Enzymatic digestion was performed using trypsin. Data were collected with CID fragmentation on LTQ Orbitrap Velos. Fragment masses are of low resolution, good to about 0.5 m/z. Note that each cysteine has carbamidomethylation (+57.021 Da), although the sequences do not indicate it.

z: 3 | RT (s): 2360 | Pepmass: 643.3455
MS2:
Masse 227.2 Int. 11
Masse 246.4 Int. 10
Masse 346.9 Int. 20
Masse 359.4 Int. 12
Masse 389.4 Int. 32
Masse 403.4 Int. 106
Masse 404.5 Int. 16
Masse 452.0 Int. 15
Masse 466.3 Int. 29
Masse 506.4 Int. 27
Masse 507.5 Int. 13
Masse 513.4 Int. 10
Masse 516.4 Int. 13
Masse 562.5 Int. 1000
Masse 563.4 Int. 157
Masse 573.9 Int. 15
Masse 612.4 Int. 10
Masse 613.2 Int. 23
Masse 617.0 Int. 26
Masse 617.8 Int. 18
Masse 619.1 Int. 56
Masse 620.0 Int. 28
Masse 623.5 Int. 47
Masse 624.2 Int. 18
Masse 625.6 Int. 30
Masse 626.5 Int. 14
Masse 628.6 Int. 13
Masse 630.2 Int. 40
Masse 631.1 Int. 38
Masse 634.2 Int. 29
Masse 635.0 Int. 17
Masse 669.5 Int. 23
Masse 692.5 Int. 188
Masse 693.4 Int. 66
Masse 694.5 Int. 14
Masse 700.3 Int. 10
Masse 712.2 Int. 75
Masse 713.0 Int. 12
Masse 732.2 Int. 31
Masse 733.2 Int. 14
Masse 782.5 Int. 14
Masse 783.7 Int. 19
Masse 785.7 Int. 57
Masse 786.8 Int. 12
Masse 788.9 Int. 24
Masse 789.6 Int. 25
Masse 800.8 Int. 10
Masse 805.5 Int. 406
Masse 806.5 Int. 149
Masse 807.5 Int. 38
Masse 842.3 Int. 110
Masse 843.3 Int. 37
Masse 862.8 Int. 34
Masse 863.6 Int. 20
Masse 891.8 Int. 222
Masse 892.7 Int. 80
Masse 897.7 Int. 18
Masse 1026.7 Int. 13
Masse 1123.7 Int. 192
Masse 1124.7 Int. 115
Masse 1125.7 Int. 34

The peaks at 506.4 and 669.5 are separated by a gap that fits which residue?
The gap comes to 163.1. The residue that fits is tyrosine (Y), residue mass 163.1.

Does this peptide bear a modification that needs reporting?
No reportable modification.

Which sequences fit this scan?
HSGLAPEIPEDLYFLVK
Certainty: confident, 99%

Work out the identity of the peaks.
* 562.5 = y9++
* 805.5 = b8
* 891.8 = b16++
* 1123.7 = y9
* 692.5 = b7
* 806.5 = b8 isotope
* 1124.7 = y9 isotope
* 842.3 = b15++
* 403.4 = b8++
* 712.2 = b13++
* 693.4 = b7 isotope
* 785.7 = b14++
* 619.1 = y10++
* 732.2 = y12++
* 466.3 = b5
* 506.4 = y4
* 669.5 = y5
* 346.9 = b7++

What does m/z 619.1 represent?
The peak at m/z 619.1 comes from y10++, that is, the last 10 residues (IPEDLYFLVK), charge 2+.

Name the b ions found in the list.
b5, b7, b8, b13, b14, b15 and b16.

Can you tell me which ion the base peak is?
The signal at m/z 562.5 corresponds to y9++, namely the last 9 residues (PEDLYFLVK), charge 2+.

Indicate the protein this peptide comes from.
40S_ribosomal_protein_S13_-_putative (LINF_190008800, A0A6L0X995), residues 77 to 93.